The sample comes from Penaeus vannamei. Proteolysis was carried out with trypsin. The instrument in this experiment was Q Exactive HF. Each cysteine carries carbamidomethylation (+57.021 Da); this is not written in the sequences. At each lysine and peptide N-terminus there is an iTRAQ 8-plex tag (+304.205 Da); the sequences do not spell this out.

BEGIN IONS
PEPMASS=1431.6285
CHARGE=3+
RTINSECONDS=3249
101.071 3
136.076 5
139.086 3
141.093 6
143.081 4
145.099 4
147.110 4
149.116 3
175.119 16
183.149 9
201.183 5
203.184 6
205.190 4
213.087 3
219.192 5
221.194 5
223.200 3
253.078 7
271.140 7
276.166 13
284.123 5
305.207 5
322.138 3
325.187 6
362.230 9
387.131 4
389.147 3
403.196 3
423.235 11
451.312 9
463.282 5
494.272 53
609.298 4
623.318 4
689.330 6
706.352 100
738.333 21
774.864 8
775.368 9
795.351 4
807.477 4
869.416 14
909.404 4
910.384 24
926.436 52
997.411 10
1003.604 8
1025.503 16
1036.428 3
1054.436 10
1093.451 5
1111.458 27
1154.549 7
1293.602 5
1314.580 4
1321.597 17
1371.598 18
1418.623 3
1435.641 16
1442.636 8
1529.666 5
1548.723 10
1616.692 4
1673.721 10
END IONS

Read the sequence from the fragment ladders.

In neutral form, the 3+ precursor at m/z 1431.6285 has a mass of 4291.864 Da.

We read the y series from the C-terminus, starting from water plus a proton (19.018):
y1 175.119: +156.101 = R
y2 276.166: +101.047 = T
y3 423.235: +147.069 = F
y4 494.272: +71.037 = A
y5 609.298: +115.026 = D
y6 706.352: +97.054 = P
y7 869.416: +163.064 = Y
y8 926.436: +57.020 = G
y9 1025.503: +99.067 = V
y10 1154.549: +129.046 = E
y11 1314.580: +160.031 = C(+57.02)
y12 1371.598: +57.018 = G
y13 1442.636: +71.038 = A
y14 1529.666: +87.030 = S
y15 1616.692: +87.026 = S
y16 1673.721: +57.029 = G
Final y -> MH+: 2619.15 = an unread stretch

With a proton (1.007) as the starting point, the b ladder from the N-terminus reads:
b1 362.230: +361.223 = G with the terminal +304.21
b2 463.282: +101.052 = T
b3 623.318: +160.036 = C(+57.02)
b4 738.333: +115.015 = a mass that would fit D
b5 795.351: +57.018 = G
b6 910.384: +115.033 = D
b7 997.411: +87.027 = S
b8 1054.436: +57.025 = G
b9 1111.458: +57.022 = G
b11 1321.597: +210.139 = a gap that may be L/I + P (this step gives no order)
b12 1435.641: +114.044 = N
b13 1548.723: +113.082 = L/I

Between the cleavages of b 1548.723 and y 1673.721, by the precursor mass: 1071.43 = an unread stretch

Reading, N- to C-terminus: GTC{115.015}GDSGG{210.139}NL{1071.43}GSSAGCEVGYPDAFTR (unresolved stretches are given as masses). Leu and Ile weigh the same, so both are written L.

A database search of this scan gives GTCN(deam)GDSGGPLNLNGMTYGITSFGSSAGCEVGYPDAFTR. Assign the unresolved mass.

N(deam) accounts for the 115.015 gap (calc. 115.027).
PL accounts for the 210.139 gap (calc. 210.137).
NGMTYGITSF accounts for the 1071.43 gap (calc. 1071.470).
Whole peptide: calculated 4291.904 Da, measured 4291.864.

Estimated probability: 0.99
Assigned peaks:
175.119 → y1
276.166 → y2
423.235 → y3
494.272 → y4
609.298 → y5
706.352 → y6
869.416 → y7
926.436 → y8
1025.503 → y9
1154.549 → y10
1314.580 → y11
1371.598 → y12
1442.636 → y13
1529.666 → y14
1616.692 → y15
1673.721 → y16
362.230 → b1
463.282 → b2
623.318 → b3
738.333 → b4
795.351 → b5
910.384 → b6
997.411 → b7
1054.436 → b8
1111.458 → b9
1321.597 → b11
1435.641 → b12
1548.723 → b13
689.330 → y6-NH3
909.404 → y8-NH3
1036.428 → b8-H2O
1093.451 → b9-H2O
1418.623 → b12-NH3
1293.602 → a11
213.087 → PD internal
284.123 → PDA internal
322.138 → TYG internal
325.187 → PLN internal
389.147 → CEV internal
136.076 → immonium Y